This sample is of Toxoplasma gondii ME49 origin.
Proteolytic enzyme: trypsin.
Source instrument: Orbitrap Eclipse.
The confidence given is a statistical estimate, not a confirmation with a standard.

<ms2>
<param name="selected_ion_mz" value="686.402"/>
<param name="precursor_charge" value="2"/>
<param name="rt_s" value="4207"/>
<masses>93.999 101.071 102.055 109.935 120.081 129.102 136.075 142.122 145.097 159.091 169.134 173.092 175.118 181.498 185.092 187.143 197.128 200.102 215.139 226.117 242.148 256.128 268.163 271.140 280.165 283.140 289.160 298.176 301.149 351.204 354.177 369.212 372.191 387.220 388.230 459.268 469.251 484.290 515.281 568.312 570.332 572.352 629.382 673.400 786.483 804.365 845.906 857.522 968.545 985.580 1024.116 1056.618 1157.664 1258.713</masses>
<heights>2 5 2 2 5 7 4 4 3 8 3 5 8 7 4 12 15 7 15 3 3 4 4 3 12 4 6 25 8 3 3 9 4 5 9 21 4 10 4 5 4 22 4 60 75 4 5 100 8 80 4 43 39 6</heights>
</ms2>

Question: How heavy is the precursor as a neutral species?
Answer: 1370.789 Da, which is the difference m/z − 1.00728 multiplied by 2.

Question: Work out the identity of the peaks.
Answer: 175.12 is y1 +R | 289.16 is y2 +N | 388.23 is y3 +V | 459.27 is y4 +A | 572.35 is y5 +L | 673.40 is y6 +T | 786.48 is y7 +L | 857.52 is y8 +A | 985.58 is y9 +Q | 1056.62 is y10 +A | 1157.66 is y11 +T | 1258.71 is y12 +T | 215.14 is b2 +LT | 387.22 is b4 +TA | 515.28 is b5 +Q | 968.55 is y9-17 | 484.29 is y9-18^2 | 570.33 is y11-18^2 | 197.13 is b2-18 | 298.18 is b3-18 | 369.21 is b4-18 | 568.31 is b6-18 | 187.14 is a2 | 145.10 is internal-TA-28 | 173.09 is internal-TA | 200.10 is internal-AQ | 271.14 is internal-AQA | 283.14 is internal-TAQ-18 | 301.15 is internal-TAQ | 372.19 is internal-TAQA | 101.07 is imm Q

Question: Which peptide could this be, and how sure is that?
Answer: LTTAQALTLAVNR [99%]

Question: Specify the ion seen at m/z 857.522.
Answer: You are looking at y8 at m/z 857.522, which corresponds to the last 8 residues (ALTLAVNR), charge 1+.

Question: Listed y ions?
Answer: y1, y2, y3, y4, y5, y6, y7, y8, y9, y10, y11 and y12.

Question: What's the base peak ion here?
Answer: The peak at m/z 857.522 is y8: the last 8 residues (ALTLAVNR), charge 1+.

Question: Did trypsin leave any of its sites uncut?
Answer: Missed sites: 0.